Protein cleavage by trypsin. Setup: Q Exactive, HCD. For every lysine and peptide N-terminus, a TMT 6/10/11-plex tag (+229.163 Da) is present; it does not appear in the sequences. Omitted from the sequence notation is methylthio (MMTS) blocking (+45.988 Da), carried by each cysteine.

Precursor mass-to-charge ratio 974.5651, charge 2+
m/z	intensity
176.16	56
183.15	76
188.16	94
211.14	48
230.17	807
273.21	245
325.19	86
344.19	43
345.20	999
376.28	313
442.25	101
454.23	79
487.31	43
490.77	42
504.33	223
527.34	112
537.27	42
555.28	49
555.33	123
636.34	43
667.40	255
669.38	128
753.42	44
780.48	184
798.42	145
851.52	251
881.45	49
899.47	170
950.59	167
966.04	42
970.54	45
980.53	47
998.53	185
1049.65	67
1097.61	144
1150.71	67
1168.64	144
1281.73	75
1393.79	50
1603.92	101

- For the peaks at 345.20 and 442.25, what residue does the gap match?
  The gap is 97.05, which matches proline (P), residue mass 97.05.

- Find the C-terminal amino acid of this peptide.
  Lysine (K).

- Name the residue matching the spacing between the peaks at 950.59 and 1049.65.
  The step is 99.06; valine (V) has residue mass 99.07 and matches it.

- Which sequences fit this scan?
  DPLNETVVALYQK
Posterior probability: 0.99

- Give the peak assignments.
  376.28	y1 +K
504.33	y2 +Q
667.40	y3 +Y
780.48	y4 +L
851.52	y5 +A
950.59	y6 +V
1049.65	y7 +V
1150.71	y8 +T
1393.79	y10 +NE
1603.92	y12 +PL
345.20	b1 +D
442.25	b2 +P
555.33	b3 +L
669.38	b4 +N
798.42	b5 +E
899.47	b6 +T
998.53	b7 +V
1097.61	b8 +V
1168.64	b9 +A
1281.73	b10 +L
487.31	y2-NH3
881.45	b6-H2O
980.53	b7-H2O
527.34	a3
970.54	a7
966.04	parent-NH3^2
183.15	internal-PL-CO
211.14	internal-PL
325.19	internal-PLN
454.23	internal-PLNE
555.28	internal-PLNET
230.17	whole tag

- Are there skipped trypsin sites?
  None were missed.

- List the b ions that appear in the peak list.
  b1, b2, b3, b4, b5, b6, b7, b8, b9 and b10.

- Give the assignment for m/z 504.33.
  Ion: y2. m/z: 504.33. Corresponds to the last 2 residues (QK), charge 1+.

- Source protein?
  Myosin-7 (MYH7, P04461), residues 163 to 175; number of other genes with the same peptide: 1.